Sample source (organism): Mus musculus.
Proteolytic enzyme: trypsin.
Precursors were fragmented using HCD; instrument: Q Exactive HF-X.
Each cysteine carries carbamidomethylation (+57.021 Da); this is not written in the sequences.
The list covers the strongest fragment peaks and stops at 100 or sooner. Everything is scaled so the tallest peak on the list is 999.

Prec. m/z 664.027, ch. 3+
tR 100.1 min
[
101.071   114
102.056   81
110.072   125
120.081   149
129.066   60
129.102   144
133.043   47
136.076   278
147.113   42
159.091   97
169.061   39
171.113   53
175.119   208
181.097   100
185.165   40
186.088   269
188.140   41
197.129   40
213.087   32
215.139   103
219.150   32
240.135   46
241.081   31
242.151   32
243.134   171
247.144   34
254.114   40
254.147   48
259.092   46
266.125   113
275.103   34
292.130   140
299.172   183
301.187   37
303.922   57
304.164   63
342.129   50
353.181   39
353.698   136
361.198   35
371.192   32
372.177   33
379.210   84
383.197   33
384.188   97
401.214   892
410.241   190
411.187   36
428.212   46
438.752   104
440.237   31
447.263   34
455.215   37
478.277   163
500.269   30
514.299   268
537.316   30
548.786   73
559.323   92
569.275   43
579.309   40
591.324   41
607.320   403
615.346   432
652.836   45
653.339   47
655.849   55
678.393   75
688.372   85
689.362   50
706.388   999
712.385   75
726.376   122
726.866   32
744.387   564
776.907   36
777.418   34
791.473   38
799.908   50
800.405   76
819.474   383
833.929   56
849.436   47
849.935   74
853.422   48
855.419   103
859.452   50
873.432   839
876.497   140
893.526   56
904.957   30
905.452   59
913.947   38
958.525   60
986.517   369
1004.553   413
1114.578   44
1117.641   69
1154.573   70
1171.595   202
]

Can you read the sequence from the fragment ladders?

Precursor m/z 664.027, charge 3+, neutral mass 1989.059 Da.

We read the y series from the C-terminus, starting from water plus a proton (19.018):
y1 175.119: +156.101 = R
y2 304.164: +129.045 = E
y3 401.214: +97.050 = P
y4 514.299: +113.085 = L/I
y5 615.346: +101.047 = T
y6 744.387: +129.041 = E
y7 873.432: +129.045 = E
y8 986.517: +113.085 = L/I
y9 1114.578: +128.061 = Q
y10 1171.595: +57.017 = G
What remains between the final y ion and the whole peptide (MH+)? 818.47 = a gap, not read here

The b series is read from the N-terminus and starts from a proton (1.007):
b2 266.125: +265.118 = a gap that may be H + Q (this step gives no order)
b3 379.210: +113.085 = L/I
b4 478.277: +99.067 = V
b5 607.320: +129.043 = E
b6 706.388: +99.068 = V
b7 819.474: +113.086 = L/I
b8 876.497: +57.023 = G
b9 1004.553: +128.056 = Q
b10 1117.641: +113.088 = L/I

Result: [gap 265.118]LVEVLGQLEETLPER, incomplete where a mass is shown. L stands for leucine or isoleucine, which have the same mass.

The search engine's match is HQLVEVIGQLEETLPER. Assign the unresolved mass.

HQ weighs 265.117, for the gap of 265.118.
Its calculated mass is 1989.053 Da, and the precursor gives 1989.059.

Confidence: 0.99
Fragment matches:
* 175.12 = y1
* 304.16 = y2
* 401.21 = y3
* 514.30 = y4
* 615.35 = y5
* 744.39 = y6
* 873.43 = y7
* 986.52 = y8
* 1114.58 = y9
* 1171.60 = y10
* 266.13 = b2
* 379.21 = b3
* 478.28 = b4
* 607.32 = b5
* 706.39 = b6
* 353.70 = b6(2+)
* 819.47 = b7
* 410.24 = b7(2+)
* 876.50 = b8
* 438.75 = b8(2+)
* 1004.55 = b9
* 1117.64 = b10
* 559.32 = b10(2+)
* 688.37 = b12(2+)
* 384.19 = y3-NH3
* 299.17 = y5-H2O(2+)
* 726.38 = y6-H2O
* 855.42 = y7-H2O
* 428.21 = y7-H2O(2+)
* 548.79 = y9-H2O(2+)
* 1154.57 = y10-NH3
* 361.20 = b3-H2O
* 689.36 = b6-NH3
* 678.39 = a6
* 171.11 = internal IG
* 186.09 = internal GQ
* 197.13 = internal TL-H2O
* 215.14 = internal TL
* 241.08 = internal EE-H2O
* 242.15 = internal QL
* 243.13 = internal LE
* 259.09 = internal EE
* 353.18 = internal QLE-H2O
* 371.19 = internal QLE
* 372.18 = internal LEE
* 101.07 = imm. Q
* 102.06 = imm. E
* 110.07 = imm. H